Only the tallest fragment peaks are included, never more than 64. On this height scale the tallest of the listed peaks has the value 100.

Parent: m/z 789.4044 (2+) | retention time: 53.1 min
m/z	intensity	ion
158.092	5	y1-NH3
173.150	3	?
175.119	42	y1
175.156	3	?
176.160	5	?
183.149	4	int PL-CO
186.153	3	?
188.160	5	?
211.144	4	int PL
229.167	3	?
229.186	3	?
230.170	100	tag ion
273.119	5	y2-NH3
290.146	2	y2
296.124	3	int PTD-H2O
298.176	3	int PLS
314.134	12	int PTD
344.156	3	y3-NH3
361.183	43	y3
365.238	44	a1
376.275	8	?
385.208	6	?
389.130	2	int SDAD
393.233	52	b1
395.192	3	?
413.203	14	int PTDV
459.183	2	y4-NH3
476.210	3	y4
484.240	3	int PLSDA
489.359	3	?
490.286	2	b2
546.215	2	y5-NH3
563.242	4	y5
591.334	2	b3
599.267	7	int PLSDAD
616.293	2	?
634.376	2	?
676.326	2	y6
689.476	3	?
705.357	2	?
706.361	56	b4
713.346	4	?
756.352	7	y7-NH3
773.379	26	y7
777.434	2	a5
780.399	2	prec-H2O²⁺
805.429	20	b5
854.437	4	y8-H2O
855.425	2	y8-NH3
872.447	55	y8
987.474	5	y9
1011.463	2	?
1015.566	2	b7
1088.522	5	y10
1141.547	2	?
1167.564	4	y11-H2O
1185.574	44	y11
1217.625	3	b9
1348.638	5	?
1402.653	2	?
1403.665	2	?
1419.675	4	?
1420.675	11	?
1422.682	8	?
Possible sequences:
- [+229.1629]-YPTDVPLSDADR | 0.99
Mods: a TMT 6/10/11-plex tag on the N-terminus | Error: +0.4 ppm | Cleavages seen: 11 of 11 | Measured neutral mass: 1576.794 Da

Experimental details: Organism of origin: Drosophila melanogaster. Sample details: run type: fraction series; strain: w1118; material: thorax (skeletal muscle), male; mixed conditions: age 1 week and 8 weeks; fraction: 7. Cleavage enzyme: trypsin. Instrument = Orbitrap Fusion; fragmentation = HCD.